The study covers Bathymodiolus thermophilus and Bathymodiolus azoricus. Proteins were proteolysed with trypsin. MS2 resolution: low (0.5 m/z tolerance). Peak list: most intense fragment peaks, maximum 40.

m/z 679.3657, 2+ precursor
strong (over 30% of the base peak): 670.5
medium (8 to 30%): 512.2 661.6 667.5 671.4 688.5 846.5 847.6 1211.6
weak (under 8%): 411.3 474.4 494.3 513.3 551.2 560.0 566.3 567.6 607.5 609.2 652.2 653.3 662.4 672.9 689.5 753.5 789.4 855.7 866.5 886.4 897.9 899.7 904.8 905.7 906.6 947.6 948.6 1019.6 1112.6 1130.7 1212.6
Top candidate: [Gln->pyro-Glu]-QIDATGTTLDIVK
Probability: 0.99
Also possible: none
Modifications: cyclisation to pyroglutamate on the N-terminus
Precursor mass error: +2.3 ppm
Bonds covered: 7 of 12
Measured neutral mass: 1356.717 Da
Order not fixed by the main ion series: Q1-A4, T8-L9, D10-I11
Fragment assignments: [(474.4, "y4"), (688.5, "y6"), (789.4, "y7"), (846.5, "y8"), (947.6, "y9"), (411.3, "b4"), (512.2, "b5"), (1112.6, "b11"), (1211.6, "b12"), (494.3, "b5-H2O"), (551.2, "b6-H2O"), (753.5, "b8-H2O"), (866.5, "b9-H2O"), (670.5, "precursor-H2O++"), (513.3, "b5 isotope"), (689.5, "y6 isotope"), (847.6, "y8 isotope"), (948.6, "y9 isotope"), (1212.6, "b12 isotope")]